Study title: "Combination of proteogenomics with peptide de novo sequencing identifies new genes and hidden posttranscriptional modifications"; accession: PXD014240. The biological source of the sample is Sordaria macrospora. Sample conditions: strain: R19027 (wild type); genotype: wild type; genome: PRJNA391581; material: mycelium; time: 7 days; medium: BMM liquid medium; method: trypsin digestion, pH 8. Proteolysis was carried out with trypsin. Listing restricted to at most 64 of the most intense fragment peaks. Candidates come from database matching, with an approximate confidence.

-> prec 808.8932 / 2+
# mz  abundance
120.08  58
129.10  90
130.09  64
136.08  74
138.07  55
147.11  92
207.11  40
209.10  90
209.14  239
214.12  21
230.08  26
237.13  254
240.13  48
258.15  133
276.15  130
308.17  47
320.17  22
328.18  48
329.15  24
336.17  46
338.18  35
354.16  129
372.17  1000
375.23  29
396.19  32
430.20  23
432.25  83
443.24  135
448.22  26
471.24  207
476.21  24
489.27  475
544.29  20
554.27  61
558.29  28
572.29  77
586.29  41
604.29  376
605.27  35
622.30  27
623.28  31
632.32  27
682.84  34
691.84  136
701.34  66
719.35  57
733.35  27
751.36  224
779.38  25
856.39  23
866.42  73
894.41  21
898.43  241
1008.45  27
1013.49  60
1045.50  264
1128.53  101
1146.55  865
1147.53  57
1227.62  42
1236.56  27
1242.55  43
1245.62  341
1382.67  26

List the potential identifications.
YAHVTFFFN[Deamidated]GGVEK - 0.99

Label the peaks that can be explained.
y1 +K	147.11
y2 +E	276.15
y3 +V	375.23
y4 +G	432.25
y5 +G	489.27
y6 +N[Deamidated]	604.29
y7 +F	751.36
y8 +F	898.43
y9 +F	1045.50
y10 +T	1146.55
y11 +V	1245.62
y12 +H	1382.67
y12++	691.84
b3 +YAH	372.17
b4 +V	471.24
b5 +T	572.29
b6 +F	719.35
b7 +F	866.42
b8 +F	1013.49
b9 +N[Deamidated]	1128.53
b11 +GG	1242.55
y1-H2O	129.10
y1-NH3	130.09
y2-H2O	258.15
y6-H2O	586.29
y7-H2O	733.35
y11-H2O	1227.62
y12-H2O++	682.84
b3-H2O	354.16
b5-H2O	554.27
b6-H2O	701.34
a2	207.11
a4	443.24
a5	544.29
int AH	209.10
int HV-CO	209.14
int GGV	214.12
int N[Deamidated]GG	230.08
int HV	237.13
int AHV	308.17
int HVT-H2O	320.17
int N[Deamidated]GGV	329.15
int HVT	338.18
int TFF	396.19
imm. F	120.08
imm. Y	136.08

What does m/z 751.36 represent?
m/z 751.36, ion y7, the last 7 residues (FNGGVEK), charge 1+.

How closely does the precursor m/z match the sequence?
Using the theoretical m/z of 808.8908, one obtains an error of +2.9 ppm.

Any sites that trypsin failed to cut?
Missed sites: 0.